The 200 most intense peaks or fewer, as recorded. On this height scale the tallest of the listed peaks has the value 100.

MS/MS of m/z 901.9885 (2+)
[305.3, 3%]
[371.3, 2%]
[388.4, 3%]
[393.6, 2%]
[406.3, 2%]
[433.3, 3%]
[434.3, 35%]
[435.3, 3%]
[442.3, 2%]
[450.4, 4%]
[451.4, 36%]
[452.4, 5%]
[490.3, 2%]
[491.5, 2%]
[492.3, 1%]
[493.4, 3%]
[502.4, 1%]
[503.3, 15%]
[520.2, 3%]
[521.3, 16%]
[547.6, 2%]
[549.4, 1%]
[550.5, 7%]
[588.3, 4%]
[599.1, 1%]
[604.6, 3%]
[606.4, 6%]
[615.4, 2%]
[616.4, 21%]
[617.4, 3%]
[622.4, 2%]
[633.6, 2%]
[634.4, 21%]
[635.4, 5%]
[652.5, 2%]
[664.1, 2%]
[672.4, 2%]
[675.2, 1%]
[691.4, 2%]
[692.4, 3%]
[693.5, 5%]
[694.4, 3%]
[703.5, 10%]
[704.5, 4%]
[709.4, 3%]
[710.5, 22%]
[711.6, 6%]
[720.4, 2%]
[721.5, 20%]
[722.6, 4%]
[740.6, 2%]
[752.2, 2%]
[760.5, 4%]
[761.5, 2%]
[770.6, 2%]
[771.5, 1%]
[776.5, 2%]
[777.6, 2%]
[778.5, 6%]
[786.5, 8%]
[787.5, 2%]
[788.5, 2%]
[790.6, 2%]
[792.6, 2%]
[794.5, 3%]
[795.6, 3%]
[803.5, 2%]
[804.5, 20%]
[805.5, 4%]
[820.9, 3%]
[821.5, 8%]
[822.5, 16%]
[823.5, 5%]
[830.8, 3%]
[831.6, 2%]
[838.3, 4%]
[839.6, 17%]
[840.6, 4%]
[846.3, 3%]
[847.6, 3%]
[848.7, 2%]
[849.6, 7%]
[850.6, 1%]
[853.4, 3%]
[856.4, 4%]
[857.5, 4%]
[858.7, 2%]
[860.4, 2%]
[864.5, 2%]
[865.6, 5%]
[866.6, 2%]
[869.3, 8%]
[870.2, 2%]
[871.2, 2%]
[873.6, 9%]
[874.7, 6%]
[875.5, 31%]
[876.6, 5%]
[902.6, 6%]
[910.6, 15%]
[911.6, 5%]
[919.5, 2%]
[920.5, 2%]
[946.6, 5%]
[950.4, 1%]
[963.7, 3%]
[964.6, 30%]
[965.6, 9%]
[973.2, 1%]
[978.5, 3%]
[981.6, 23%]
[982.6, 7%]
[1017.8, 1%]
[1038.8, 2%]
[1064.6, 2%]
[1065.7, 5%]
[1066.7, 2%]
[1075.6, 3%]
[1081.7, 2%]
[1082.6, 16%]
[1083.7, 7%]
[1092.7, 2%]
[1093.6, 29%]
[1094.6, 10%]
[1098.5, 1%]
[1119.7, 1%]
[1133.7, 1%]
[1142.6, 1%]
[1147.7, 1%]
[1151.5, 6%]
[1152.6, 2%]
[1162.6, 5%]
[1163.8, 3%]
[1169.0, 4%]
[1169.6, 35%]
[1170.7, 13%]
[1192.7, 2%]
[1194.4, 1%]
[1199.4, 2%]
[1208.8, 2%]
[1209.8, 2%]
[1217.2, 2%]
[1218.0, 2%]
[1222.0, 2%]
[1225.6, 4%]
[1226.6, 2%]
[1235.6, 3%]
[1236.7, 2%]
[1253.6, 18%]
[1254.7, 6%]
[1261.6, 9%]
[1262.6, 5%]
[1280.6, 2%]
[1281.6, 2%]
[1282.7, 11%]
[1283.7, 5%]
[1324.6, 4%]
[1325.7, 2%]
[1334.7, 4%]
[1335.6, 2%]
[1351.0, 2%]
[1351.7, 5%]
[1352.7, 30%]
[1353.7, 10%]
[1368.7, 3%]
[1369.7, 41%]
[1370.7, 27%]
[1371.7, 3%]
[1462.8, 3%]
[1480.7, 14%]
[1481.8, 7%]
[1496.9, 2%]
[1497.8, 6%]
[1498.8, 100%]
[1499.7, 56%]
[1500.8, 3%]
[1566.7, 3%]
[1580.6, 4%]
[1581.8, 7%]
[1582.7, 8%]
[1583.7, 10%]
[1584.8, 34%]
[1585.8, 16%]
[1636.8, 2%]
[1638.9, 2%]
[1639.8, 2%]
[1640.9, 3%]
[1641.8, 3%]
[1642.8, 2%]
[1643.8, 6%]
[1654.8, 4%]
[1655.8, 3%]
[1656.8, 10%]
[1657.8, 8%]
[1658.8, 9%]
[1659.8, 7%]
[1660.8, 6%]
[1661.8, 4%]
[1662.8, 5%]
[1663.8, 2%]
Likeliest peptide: (itraq8)-ESLSTAAEC(cam)VK(itraq8)
Estimated confidence: secure, 99%
Alternatives: none
Mods: an iTRAQ 8-plex tag on the N-terminus, carbamidomethylation on C9 and an iTRAQ 8-plex tag on K11 | Calculated mass: 1801.9705 Da | Precursor error: -4.5 ppm | Matched intensity: 52% | Backbone bonds with an ion: 10 of 10 | Source protein: Exocyst complex component 8 (Exoc8, O54924) | Location: 504-514 | Measured neutral mass: 1801.962 Da | Order not fixed by the main ion series: none
Peak identities:
| m/z | ion |
|---|---|
| 434.3 | b1 |
| 435.3 | b1 M+1 |
| 451.4 | y1 |
| 452.4 | y1 M+1 |
| 493.4 | a2 |
| 503.3 | b2-H2O |
| 521.3 | b2 |
| 550.5 | y2 |
| 606.4 | a3 |
| 616.4 | b3-H2O |
| 634.4 | b3 |
| 635.4 | b3 M+1 |
| 692.4 | y3-H2O |
| 703.5 | b4-H2O |
| 710.5 | y3 |
| 711.6 | y3 M+1 |
| 721.5 | b4 |
| 722.6 | b4 M+1 |
| 794.5 | a5 |
| 804.5 | b5-H2O |
| 805.5 | b5-H2O M+1 |
| 822.5 | b5 |
| 823.5 | b5 M+1 |
| 839.6 | y4 |
| 840.6 | y4 M+1 |
| 865.6 | a6 |
| 875.5 | b6-H2O |
| 876.6 | b6-H2O M+1 |
| 910.6 | y5 |
| 911.6 | y5 M+1 |
| 946.6 | b7-H2O |
| 964.6 | b7 |
| 965.6 | b7 M+1 |
| 981.6 | y6 |
| 982.6 | y6 M+1 |
| 1064.6 | y7-H2O |
| 1075.6 | b8-H2O |
| 1082.6 | y7 |
| 1083.7 | y7 M+1 |
| 1093.6 | b8 |
| 1094.6 | b8 M+1 |
| 1169.6 | y8 |
| 1170.7 | y8 M+1 |
| 1235.6 | b9-H2O |
| 1236.7 | b9-H2O M+1 |
| 1253.6 | b9 |
| 1254.7 | b9 M+1 |
| 1282.7 | y9 |
| 1283.7 | y9 M+1 |
| 1334.7 | b10-H2O |
| 1335.6 | b10-H2O M+1 |
| 1352.7 | b10 |
| 1353.7 | b10 M+1 |
| 1369.7 | y10 |
| 1370.7 | y10 M+1 |

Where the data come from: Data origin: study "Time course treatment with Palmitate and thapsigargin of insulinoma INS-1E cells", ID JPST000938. In terms of species, the sample is from Rattus rattus. Experimental condition: material: INS-1E insulinoma cells; strain: INS-1E. Proteins were subjected to digestion with trypsin. Which instrument and fragmentation? LTQ Orbitrap Velos and CID. The fragment scans are low resolution (about ±0.5 m/z).